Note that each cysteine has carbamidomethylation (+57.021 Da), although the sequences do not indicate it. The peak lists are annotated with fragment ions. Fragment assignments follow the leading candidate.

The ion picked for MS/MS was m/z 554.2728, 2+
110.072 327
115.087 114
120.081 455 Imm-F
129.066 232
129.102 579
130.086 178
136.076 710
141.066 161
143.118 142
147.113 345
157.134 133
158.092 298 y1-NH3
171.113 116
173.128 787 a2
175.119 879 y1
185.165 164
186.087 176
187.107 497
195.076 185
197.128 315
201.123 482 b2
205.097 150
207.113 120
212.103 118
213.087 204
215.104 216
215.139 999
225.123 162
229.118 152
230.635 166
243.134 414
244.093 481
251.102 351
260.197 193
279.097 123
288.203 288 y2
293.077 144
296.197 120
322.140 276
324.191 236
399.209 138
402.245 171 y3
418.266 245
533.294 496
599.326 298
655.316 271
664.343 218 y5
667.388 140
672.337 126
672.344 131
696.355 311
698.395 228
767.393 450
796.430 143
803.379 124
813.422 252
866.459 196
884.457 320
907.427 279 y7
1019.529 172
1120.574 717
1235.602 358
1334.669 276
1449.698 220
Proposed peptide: SLNEFDNIR 0.98
Calculated mass: 1106.5356 Da; Precursor error: -4.1 ppm; Matched intensity: 21%; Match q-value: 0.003

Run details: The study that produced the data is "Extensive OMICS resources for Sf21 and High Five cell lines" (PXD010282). Organisms in this study: Spodoptera frugiperda and Trichoplusia ni. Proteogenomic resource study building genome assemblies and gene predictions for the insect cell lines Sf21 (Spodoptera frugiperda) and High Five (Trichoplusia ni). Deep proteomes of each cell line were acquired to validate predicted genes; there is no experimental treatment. Proteolytic enzyme: trypsin. Multiply charged fragments may be listed at their singly charged m/z, since the data were charge-deconvoluted.